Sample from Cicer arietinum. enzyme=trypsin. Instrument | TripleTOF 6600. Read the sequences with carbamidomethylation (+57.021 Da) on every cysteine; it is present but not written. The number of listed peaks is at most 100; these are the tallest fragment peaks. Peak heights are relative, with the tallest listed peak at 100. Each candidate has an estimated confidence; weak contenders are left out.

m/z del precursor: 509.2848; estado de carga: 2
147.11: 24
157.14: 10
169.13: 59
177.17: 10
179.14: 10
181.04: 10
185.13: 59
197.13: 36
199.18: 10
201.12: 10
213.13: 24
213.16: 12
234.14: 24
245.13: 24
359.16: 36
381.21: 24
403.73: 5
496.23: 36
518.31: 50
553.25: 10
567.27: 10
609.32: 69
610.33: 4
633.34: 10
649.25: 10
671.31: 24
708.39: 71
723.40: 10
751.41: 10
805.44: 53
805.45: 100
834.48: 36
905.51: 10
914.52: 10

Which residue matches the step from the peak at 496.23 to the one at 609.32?
Taking the difference yields 113.09, in agreement with leucine or isoleucine (L/I), residue mass 113.08.

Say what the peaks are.
ion	m/z
y7	805.45
y6	708.39
y5	609.32
a2	185.13
y4	496.23
y1	147.11
b2	213.13
y3	381.21

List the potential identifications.
[+42.0106]-AVPVIDFSK
Probability correct: 99%

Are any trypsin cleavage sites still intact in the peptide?
No missed sites.